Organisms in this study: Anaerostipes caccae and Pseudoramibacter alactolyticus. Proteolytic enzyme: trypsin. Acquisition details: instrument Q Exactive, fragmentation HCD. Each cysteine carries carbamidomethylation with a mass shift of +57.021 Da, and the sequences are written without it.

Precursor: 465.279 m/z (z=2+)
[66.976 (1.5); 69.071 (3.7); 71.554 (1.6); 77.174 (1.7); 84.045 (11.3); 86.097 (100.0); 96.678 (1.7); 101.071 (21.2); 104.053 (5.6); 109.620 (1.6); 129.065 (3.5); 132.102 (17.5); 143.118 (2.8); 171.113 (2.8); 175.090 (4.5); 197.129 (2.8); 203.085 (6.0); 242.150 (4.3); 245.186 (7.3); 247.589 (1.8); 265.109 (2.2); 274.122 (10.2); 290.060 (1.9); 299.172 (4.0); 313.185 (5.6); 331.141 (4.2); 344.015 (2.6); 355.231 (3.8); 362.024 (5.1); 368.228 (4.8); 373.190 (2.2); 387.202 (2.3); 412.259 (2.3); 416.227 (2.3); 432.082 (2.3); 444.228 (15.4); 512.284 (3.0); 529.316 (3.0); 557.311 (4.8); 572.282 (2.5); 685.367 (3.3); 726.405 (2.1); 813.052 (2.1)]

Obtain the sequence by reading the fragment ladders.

Precursor: m/z 465.279; charge: 2+; neutral mass: 928.543 Da.

Reading from the N-terminal end, the b series starts at a proton (1.007):
b2 203.085: +202.078 = a gap that may be A + M, or D + S, or T + T (this step gives no order)
b3 274.122: +71.037 = A
b4 387.202: +113.080 = L/I
b5 444.228: +57.026 = G
b6 557.311: +113.083 = L/I
b7 685.367: +128.056 = Q
From the end of the b ladder to the whole peptide (MH+, less water): 226.17 = tentatively L/I + L/I

The steps fix <202.078>ALGLQ<226.17>, where a mass stands for residues that they leave open. L = Leu or Ile.

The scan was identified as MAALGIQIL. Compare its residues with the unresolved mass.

Gap 202.078 -> MA (202.078)
Gap 226.17 -> IL (226.168)
Total: 928.542 Da calculated, 928.543 Da from the precursor.

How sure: confident
Explained peaks:
84.045: Q-NH3 immonium
86.097: L/I immonium
101.071: Q immonium
104.053: M immonium
132.102: y1
143.118: int(LG-CO)
171.113: int(LG)
175.090: a2
203.085: b2
242.150: int(IQ)
245.186: y2
274.122: b3
299.172: int(GIQ)
313.185: int(AALG)
355.231: y3-H2O
387.202: b4
444.228: b5
529.316: a6
557.311: b6
685.367: b7